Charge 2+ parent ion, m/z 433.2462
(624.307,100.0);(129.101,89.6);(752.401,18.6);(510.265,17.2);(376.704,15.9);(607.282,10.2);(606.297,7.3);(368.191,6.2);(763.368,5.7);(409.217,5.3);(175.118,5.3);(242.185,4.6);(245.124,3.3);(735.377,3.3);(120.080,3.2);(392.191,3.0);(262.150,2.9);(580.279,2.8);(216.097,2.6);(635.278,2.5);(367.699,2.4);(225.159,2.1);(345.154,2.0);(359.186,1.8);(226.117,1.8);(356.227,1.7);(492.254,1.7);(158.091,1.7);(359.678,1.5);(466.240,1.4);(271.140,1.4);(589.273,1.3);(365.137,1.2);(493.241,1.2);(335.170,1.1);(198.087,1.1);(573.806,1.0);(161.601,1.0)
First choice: IKNTFSR (high)
Modifications: none
Elemental formula: C38H64N12O11
Monoisotopic mass: 864.4818 Da
Precursor error: -4.5 ppm
Explained intensity: 66%
Cleavages seen: 6 of 6
Species: Flavobacterium johnsoniae
Measured neutral mass: 864.478 Da
Residues whose order the peaks leave open: none
Peaks accounted for:
y_5: 624.307
y_6: 752.401
y_4: 510.265
y_6++: 376.704
y_5-NH3: 607.282
y_5-H2O: 606.297
y_6-NH3++: 368.191
y_3: 409.217
y_1: 175.118
b_2: 242.185
y_2-NH3: 245.124
y_6-NH3: 735.377
immonium F: 120.080
y_3-NH3: 392.191
y_2: 262.150
int(NT): 216.097
y_6-H2O++: 367.699
b_2-NH3: 225.159
b_3: 356.227
y_4-H2O: 492.254
y_1-NH3: 158.091
y_4-NH3: 493.241
int(NT-H2O): 198.087

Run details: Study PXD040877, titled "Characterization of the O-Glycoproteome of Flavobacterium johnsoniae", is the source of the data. The sample was sourced from Flavobacterium johnsoniae UW101. Experimental condition: strain: UW101; material: soluble fraction; extract: SDS-PAGE gel bands, trypsin digest. The protease used was trypsin. Mass spectrometer used: Orbitrap Fusion Lumos.